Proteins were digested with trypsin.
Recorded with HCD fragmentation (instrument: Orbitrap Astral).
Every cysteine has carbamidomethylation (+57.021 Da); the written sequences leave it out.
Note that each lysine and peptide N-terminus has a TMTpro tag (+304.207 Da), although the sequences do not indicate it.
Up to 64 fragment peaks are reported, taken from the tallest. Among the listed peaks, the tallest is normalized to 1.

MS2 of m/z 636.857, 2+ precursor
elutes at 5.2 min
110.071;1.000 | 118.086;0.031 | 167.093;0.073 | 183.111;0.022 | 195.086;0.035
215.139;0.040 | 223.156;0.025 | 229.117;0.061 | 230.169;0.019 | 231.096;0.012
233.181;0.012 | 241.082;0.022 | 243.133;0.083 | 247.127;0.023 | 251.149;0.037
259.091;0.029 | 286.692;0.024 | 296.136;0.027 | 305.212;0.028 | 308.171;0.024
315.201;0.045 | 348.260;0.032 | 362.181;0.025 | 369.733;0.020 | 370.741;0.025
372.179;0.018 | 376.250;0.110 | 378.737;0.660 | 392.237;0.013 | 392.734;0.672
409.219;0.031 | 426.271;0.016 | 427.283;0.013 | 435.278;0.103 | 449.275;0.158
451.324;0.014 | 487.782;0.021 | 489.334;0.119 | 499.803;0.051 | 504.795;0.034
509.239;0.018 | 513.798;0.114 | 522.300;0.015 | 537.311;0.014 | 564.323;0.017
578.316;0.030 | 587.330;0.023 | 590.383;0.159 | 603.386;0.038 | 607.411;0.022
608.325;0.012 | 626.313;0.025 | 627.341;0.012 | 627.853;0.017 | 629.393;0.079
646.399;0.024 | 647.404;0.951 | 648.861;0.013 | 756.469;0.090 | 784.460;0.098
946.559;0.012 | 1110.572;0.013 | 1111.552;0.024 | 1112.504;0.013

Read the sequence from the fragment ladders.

Taking the precursor at m/z 636.857 with its charge of 2+, we get a neutral mass of 1271.699 Da.

y-ion series, C-terminus onward, starting at 19.018 (water plus a proton):
y1 118.086: +99.068 = V
y2 247.127: +129.041 = E
y ion 626.313: +379.186 = an unassigned stretch
Final y -> MH+: 646.39 = a mass that would fit R + W, after taking off the terminal +304.21

b ions read from the N-terminal end; the starting point is a proton (1.007):
b1 376.250: +375.243 = A with the terminal +304.21
b2 489.334: +113.084 = L/I
b3 590.383: +101.049 = T
b4 647.404: +57.021 = G
b5 784.460: +137.056 = H

From b 784.460, y 247.127 and the neutral mass: 242.13 = a mass that would fit E + L/I

Together the steps give ALTGH[242.13 Da]EV, with each open stretch written as its mass. Each L may be isoleucine.

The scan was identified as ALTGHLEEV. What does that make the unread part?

LE accounts for the 242.13 gap (calc. 242.127).
Whole peptide: calculated 1271.705 Da, measured 1271.699.

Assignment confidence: very strong
Peak assignments: 118.086 -> y1 | 247.127 -> y2 | 626.313 -> y5 | 376.250 -> b1 | 489.334 -> b2 | 590.383 -> b3 | 647.404 -> b4 | 784.460 -> b5 | 392.734 -> b5^2+ | 449.275 -> b6^2+ | 513.798 -> b7^2+ | 578.316 -> b8^2+ | 229.117 -> y2-18 | 629.393 -> b4-18 | 504.795 -> b7-18^2+ | 348.260 -> a1 | 756.469 -> a5 | 627.853 -> prec-18^2+ | 167.093 -> internal-GH-28 | 195.086 -> internal-GH | 215.139 -> internal-LT | 223.156 -> internal-HL-28 | 231.096 -> internal-EE-28 | 241.082 -> internal-EE-18 | 243.133 -> internal-LE | 251.149 -> internal-HL | 259.091 -> internal-EE | 296.136 -> internal-TGH | 308.171 -> internal-GHL | 409.219 -> internal-LTGH | 110.071 -> H immonium | 305.212 -> tag ion